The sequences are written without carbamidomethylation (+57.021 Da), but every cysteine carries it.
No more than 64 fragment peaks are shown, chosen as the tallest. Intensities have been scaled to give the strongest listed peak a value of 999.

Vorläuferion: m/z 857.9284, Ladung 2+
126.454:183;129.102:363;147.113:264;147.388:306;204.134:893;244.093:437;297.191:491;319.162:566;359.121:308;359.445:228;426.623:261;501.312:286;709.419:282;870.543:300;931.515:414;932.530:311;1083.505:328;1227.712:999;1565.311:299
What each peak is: 147.11 y1 +K, 204.13 y2 +G, 319.16 y3 +N[Deamidated], 931.52 y9, 1227.71 y12 +PAK, 244.09 b2 +DQ, 359.12 b3 +D, 1083.51 b10, 129.10 y1-H2O, 297.19 int. PAK
First choice: DQDEPAKPTTLTVN[Deamidated]GK
Confidence in the match: secure, 99%
Also possible: nothing close
Theoretical neutral mass: 1713.8421 Da
Error: +0.1 ppm
Species: Trichoplusia ni
Measured neutral mass: 1713.842 Da

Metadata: Species in the dataset: Spodoptera frugiperda and Trichoplusia ni. Recorded for this sample: strain: High Five; material: cells; extract: tryptic peptides, high pH reversed-phase prefractionated; method: MaxQuant Andromeda peak list, HCD FTMS. Protein cleavage by trypsin. Fragments with a clear isotope pattern were recalculated as singly charged ions.